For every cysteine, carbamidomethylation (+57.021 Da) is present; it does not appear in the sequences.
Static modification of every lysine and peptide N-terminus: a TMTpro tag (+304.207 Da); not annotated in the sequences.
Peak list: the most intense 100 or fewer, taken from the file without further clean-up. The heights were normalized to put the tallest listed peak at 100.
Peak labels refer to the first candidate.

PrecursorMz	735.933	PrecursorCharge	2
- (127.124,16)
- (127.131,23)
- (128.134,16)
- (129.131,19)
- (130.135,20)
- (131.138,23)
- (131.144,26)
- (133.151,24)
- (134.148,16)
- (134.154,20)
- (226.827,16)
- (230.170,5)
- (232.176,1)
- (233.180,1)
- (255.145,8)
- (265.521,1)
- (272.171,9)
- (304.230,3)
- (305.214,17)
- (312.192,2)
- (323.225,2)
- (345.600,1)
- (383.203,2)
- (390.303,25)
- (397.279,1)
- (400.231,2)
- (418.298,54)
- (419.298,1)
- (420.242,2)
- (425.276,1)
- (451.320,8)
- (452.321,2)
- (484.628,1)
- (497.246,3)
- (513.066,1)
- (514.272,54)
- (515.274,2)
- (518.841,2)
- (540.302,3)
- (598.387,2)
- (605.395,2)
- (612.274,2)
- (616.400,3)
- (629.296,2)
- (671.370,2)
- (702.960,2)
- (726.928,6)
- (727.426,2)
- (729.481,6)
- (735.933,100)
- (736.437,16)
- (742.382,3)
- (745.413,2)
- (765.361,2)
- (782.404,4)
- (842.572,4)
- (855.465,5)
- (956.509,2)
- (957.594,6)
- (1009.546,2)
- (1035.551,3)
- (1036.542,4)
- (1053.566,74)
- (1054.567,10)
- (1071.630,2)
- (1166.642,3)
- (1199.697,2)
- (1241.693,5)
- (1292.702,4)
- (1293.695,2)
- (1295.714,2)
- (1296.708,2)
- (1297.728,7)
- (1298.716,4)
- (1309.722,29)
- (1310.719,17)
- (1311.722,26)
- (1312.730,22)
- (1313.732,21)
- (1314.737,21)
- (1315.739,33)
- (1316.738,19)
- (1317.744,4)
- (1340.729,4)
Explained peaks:
* 127.124 = reporter ion
* 127.131 = reporter ion
* 128.134 = reporter ion
* 129.131 = reporter ion
* 130.135 = reporter ion
* 131.138 = reporter ion
* 131.144 = reporter ion
* 133.151 = reporter ion
* 134.148 = reporter ion
* 134.154 = reporter ion
* 255.145 = y2-NH3
* 272.171 = y2
* 305.214 = intact tag
* 312.192 = internal PTL
* 383.203 = y3-NH3
* 390.303 = a1
* 400.231 = y3
* 418.298 = b1
* 419.298 = b1 isotope
* 425.276 = internal PTLI
* 497.246 = y4-NH3
* 514.272 = y4
* 515.274 = y4 isotope
* 540.302 = internal PTLID
* 598.387 = b3-H2O
* 612.274 = y5-NH3
* 616.400 = b3
* 629.296 = y5
* 726.928 = parent-H2O++
* 727.426 = parent-H2O++ isotope
* 729.481 = b4
* 735.933 = parent++
* 736.437 = parent++ isotope
* 742.382 = y6
* 842.572 = b5
* 855.465 = y7
* 956.509 = y8
* 957.594 = b6
* 1035.551 = y9-H2O
* 1036.542 = y9-NH3
* 1053.566 = y9
* 1054.567 = y9 isotope
* 1071.630 = b7
* 1199.697 = b8
Candidates:
1. LPTLIDNQPR - very high
Modifications: only the fixed ones
Cleavages seen: 8 of 9
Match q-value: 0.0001
From protein: histidine kinase (phoR, Q6MP47)
Observed mass: 1469.851 Da
Residues whose order the peaks leave open: P9-R10

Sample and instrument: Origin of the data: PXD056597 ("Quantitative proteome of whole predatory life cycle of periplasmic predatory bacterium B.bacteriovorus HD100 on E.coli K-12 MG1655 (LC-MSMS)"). This sample is of Bdellovibrio bacteriovorus HD100 origin. Conditions of this sample: strain: HD100 and K-12 MG1655; material: cell pellet; genotype: wild type; medium: Ca/HEPES buffer. enzyme=trypsin. The instrument used was Orbitrap Fusion Lumos.